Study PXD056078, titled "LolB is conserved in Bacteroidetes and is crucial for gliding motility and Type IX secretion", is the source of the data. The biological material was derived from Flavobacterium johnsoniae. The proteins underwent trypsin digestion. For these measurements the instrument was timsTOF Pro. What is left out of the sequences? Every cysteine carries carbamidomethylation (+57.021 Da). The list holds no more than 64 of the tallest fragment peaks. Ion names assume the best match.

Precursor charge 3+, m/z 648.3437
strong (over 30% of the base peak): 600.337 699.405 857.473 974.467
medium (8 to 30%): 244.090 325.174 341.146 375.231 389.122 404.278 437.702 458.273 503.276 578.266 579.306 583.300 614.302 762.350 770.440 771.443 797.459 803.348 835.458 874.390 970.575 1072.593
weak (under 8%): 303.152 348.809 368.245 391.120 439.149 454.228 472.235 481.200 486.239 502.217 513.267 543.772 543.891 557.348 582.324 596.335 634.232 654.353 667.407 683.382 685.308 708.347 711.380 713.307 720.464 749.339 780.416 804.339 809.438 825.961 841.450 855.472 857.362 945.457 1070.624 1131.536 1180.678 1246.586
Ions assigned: y3 375.23, y4 503.28, y5 600.34, y6 699.41, y7 770.44, y8 857.47, y9 970.58, b3 389.12, b4 502.22, b7 803.35, b8 874.39, y5-H2O 582.32, y5-NH3 583.30, y12-NH3 1180.68, y16-H2O 2+ 825.96, b8-NH3 857.36, int(PQD) 341.15, int(PQDL) 454.23
Suggested sequence: NCNIFPGAVISAVPQDLK (firm, 99%)
PTMs: only the fixed ones
Formula: C86H139N23O26S
Monoisotopic mass: 1941.9982 Da
Mass error: +5.7 ppm
Cleavages seen: 11 of 17
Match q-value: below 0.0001
Measured neutral mass: 1942.009 Da